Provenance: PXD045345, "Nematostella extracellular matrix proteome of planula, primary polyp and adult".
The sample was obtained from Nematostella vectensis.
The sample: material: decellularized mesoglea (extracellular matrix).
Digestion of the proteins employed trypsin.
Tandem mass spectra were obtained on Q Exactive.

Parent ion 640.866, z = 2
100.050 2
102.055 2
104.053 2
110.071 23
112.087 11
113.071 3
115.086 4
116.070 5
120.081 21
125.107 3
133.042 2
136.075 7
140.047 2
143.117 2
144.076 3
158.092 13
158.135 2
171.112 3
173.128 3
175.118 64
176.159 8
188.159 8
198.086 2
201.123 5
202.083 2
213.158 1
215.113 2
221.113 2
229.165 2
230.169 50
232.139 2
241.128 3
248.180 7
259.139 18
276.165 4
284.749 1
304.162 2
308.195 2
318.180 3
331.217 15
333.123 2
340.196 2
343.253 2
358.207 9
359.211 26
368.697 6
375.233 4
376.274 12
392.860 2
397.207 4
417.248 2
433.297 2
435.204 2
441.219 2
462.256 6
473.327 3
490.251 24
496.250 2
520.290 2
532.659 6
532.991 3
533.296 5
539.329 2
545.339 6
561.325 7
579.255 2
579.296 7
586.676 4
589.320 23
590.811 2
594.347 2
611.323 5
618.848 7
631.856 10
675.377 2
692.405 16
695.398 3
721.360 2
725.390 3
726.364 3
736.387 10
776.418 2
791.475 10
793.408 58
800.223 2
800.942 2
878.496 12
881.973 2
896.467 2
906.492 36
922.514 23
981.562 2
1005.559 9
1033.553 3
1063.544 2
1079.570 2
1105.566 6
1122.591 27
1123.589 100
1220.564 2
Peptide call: [TMT6plex]-EMVFGIVTR, secure
Modifications: a TMT 6/10/11-plex tag on the N-terminus; Chemical formula: C55[13C]4H98N13[15N]O15S; Calculated monoisotopic mass: 1279.7161 Da; Explained intensity: 60%; Organism: Nematostella vectensis
Fragment ions: E immonium at 102.06; M immonium at 104.05; R-NH3 immonium at 112.09; F immonium at 120.08; GI-CO internal at 143.12; y1-NH3+ at 158.09; GI internal at 171.11; VT-CO internal at 173.13; y1+ at 175.12; VT internal at 201.12; IV internal at 213.16; tag ion at 230.17; y2-NH3+ at 259.14; y2+ at 276.17; VFG internal at 304.16; FGI internal at 318.18; a1+ at 331.22; y3-NH3+ at 358.21; b1+ at 359.21; y3+ at 375.23; VFGI internal at 417.25; MVFG internal at 435.20; a2+ at 462.26; b2+ at 490.25; y5+ at 545.34; a3+ at 561.33; b3+ at 589.32; p-H2O++ at 631.86; y6-NH3+ at 675.38; y6+ at 692.41; b4+ at 736.39; y7+ at 791.48; b5+ at 793.41; a6+ at 878.50; b6+ at 906.49; y8+ at 922.51; b7+ at 1005.56